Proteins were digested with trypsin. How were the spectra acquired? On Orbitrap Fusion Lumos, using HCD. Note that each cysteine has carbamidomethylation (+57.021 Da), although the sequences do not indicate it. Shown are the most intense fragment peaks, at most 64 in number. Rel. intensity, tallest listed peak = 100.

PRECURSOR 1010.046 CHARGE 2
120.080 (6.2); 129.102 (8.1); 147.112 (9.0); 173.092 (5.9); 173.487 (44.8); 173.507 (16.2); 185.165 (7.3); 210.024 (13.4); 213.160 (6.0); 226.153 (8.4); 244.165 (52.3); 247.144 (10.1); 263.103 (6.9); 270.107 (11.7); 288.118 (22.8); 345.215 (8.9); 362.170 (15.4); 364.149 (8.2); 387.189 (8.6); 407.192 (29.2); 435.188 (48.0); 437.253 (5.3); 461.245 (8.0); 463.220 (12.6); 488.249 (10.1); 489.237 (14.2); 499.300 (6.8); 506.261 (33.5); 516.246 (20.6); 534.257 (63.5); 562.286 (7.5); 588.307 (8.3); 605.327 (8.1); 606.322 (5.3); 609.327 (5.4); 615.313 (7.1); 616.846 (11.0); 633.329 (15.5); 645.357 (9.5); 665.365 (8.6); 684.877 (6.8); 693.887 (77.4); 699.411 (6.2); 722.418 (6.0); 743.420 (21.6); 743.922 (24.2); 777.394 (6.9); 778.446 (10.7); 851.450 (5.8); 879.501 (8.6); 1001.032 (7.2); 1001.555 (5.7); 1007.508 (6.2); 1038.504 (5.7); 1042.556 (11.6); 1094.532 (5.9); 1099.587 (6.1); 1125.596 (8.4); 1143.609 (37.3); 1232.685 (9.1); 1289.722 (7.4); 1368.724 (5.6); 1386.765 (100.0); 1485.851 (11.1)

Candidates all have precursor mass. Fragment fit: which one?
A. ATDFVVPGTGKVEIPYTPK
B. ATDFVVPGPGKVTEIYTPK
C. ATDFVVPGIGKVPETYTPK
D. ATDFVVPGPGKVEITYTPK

The answer is D. Per candidate, the matched b and y ions number 17 for A, 17 for B, 17 for C and 19 for D.

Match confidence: 0.99
Ions assigned:
120.080	imm. F
129.102	y1-H2O
147.112	y1
173.092	b2
226.153	y2-H2O
244.165	y2
247.144	int(FV)
263.103	int(DF)
270.107	b3-H2O
288.118	b3
345.215	y3
362.170	int(DFV)
364.149	int(TDF)
407.192	a4
435.188	b4
437.253	int(PGPGK)
463.220	int(TDFV)
506.261	a5
516.246	b5-H2O
534.257	b5
605.327	a6
609.327	y5
615.313	b6-H2O
616.846	y11(2+)
633.329	b6
645.357	y12(2+)
684.877	y13-H2O(2+)
693.887	y13(2+)
722.418	y6
743.420	y14(2+)
743.922	y14(2+) M+1
851.450	y7
1001.032	prec-H2O(2+)
1232.685	y11
1289.722	y12
1386.765	y13
1485.851	y14